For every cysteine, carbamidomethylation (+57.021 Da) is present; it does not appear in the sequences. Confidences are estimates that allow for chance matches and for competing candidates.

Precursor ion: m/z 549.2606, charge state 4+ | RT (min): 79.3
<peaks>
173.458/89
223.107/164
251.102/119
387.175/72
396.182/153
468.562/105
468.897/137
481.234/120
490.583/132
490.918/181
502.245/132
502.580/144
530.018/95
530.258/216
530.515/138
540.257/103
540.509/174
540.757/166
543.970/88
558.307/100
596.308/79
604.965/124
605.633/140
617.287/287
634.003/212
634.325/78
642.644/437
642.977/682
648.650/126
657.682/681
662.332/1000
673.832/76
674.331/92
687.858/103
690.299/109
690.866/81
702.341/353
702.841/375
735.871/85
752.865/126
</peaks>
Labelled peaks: 617.287 -> y10²⁺, 673.832 -> y11²⁺, 702.341 -> y12²⁺, 468.562 -> y12³⁺, 752.865 -> y13²⁺, 502.245 -> y13³⁺, 648.650 -> y17³⁺, 251.102 -> b2, 223.107 -> a2, 468.897 -> y12³⁺+i, 502.580 -> y13³⁺+i, 674.331 -> y11²⁺+i, 702.841 -> y12²⁺+i
Best match: SYNPDLTGLCEPTPHDHIK - 90%
Mods: only the fixed ones; Chemical formula: C95H144N26O32S; Theoretical neutral mass: 2193.0161 Da; Mass error: -1.3 ppm; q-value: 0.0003; Protein match: E3 ubiquitin-protein ligase CBL-B (Cblb, Q3TTA7); Residues: 336-354; Protein's organism: Mus musculus; Stretches of unproven order: S1-Y2, N3-L6, C10-K19

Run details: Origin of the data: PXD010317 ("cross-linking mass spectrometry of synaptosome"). organism=Mus musculus. Sample details: run type: fraction series; strain: C57BL/6; material: hippocampus; extract: synaptosome fraction; treatment: DSSO cross-linking; fraction: SCX fraction 18. Protease used: trypsin. Fragmentation was carried out by CID, with LTQ Orbitrap Elite as the instrument.